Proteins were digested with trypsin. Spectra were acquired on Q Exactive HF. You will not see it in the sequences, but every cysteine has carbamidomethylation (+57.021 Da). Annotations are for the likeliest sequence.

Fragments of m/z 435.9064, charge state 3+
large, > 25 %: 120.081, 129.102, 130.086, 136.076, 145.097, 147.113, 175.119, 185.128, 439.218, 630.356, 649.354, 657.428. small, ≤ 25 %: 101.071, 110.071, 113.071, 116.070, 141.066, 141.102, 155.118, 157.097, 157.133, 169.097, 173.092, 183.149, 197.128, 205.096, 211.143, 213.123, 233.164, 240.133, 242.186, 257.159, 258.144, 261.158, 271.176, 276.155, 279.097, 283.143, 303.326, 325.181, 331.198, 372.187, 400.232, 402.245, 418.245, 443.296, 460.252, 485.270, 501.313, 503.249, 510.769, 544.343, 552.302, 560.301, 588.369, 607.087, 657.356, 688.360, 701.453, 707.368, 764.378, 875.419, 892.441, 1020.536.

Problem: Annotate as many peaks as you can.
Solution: 147.11 -> y1, 276.16 -> y2, 439.22 -> y3, 552.30 -> y4, 649.35 -> y5, 325.18 -> y5++, 764.38 -> y6, 892.44 -> y7, 1020.54 -> y8, 510.77 -> y8++, 173.09 -> b2, 657.36 -> b6, 129.10 -> y1-H2O, 130.09 -> y1-NH3, 258.14 -> y2-H2O, 875.42 -> y7-NH3, 145.10 -> a2, 372.19 -> int KQD, 485.27 -> int LKQD, 503.25 -> int PLYE, 101.07 -> Imm-Q, 136.08 -> Imm-Y

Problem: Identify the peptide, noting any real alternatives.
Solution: TALKQDPLYEK
P(correct): 0.99

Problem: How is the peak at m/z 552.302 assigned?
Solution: m/z 552.302 corresponds to y4, i.e. the last 4 residues (LYEK), charge 1+.

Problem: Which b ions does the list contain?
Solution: b2 and b6.